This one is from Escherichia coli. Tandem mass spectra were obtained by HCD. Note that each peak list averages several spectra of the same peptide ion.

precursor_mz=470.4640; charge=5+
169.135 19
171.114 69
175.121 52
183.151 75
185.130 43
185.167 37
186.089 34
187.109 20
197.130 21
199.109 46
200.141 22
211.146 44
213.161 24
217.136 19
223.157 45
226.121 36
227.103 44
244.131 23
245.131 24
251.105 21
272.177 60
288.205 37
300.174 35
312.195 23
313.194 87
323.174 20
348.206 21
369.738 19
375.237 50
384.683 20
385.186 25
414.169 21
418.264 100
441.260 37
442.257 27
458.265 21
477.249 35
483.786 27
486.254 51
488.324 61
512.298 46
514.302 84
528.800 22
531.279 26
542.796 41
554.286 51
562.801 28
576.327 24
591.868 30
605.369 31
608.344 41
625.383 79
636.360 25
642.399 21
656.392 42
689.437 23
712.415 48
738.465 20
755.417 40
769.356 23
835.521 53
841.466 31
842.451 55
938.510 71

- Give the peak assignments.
  175.121 = y1+ | 288.205 = y2+ | 375.237 = y3+ | 488.324 = y4+ | 625.383 = y5+ | 313.194 = y5++ | 738.465 = y6+ | 369.738 = y6++ | 835.521 = y7+ | 418.264 = y7++ | 483.786 = y8++ | 576.327 = y10++ | 636.360 = y16+++ | 185.130 = b2+ | 486.254 = b8++ | 542.796 = b9++ | 477.249 = b8-H2O++ | 348.206 = int. PLH

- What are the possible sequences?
  LAEKYHTQLLGQMPLHISLR, 99%

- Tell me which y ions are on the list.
  y1, y2, y3, y4, y5, y6, y7, y8, y10 and y16.

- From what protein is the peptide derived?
  Iron-sulfur cluster carrier protein (mrp, P0AF08), residues 301 to 320.

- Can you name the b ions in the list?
  b2, b8 and b9.

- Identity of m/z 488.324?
  For m/z 488.324, the assignment is y4+: the last 4 residues (ISLR), charge 1+.